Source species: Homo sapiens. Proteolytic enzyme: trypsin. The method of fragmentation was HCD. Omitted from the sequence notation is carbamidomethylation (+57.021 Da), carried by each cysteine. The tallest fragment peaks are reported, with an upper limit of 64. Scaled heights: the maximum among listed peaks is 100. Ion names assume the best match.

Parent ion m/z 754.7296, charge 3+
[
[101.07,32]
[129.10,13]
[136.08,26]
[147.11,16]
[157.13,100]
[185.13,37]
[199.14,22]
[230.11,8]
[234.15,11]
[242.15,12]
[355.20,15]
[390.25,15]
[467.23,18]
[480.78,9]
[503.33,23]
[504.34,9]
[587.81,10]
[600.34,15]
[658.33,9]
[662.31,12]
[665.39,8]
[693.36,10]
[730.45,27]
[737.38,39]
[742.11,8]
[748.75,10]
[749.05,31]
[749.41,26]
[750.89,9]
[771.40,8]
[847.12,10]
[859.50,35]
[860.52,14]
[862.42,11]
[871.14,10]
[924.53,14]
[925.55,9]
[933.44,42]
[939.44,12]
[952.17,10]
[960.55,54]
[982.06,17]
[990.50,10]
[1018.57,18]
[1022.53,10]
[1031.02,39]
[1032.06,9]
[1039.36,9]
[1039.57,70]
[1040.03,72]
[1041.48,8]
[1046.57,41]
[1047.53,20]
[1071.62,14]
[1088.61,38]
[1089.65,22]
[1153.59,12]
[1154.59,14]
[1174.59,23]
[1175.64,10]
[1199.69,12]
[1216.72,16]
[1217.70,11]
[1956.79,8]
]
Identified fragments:
mz,ion
147.11,y1
234.15,y2
390.25,y3
503.33,y4
730.45,y6
859.50,y7
960.55,y8
480.78,y8++
1088.61,y9
665.39,y11++
693.36,y17+++
185.13,b2
658.33,b6
933.44,b8
467.23,b8++
1174.59,b10
129.10,y1-H2O
1031.02,y17-NH3++
157.13,a2
749.05,precursor-NH3+++
230.11,int. QT
242.15,int. QI
101.07,Q immonium
Match: ALDDSRFQIQQTENIIRSK (confidence 0.99)
Modifications: none | Molecular formula: C96H160N30O33 | Theoretical neutral mass: 2261.1764 Da | Precursor mass error: -4.2 ppm | Matched intensity: 46% | From protein: Nesprin-1 (SYNE1, Q8NF91) | Neutral mass: 2261.167 Da | Residues whose order the peaks leave open: A1-L2, D3-R6, F7-Q8, I9-Q10, N14-I15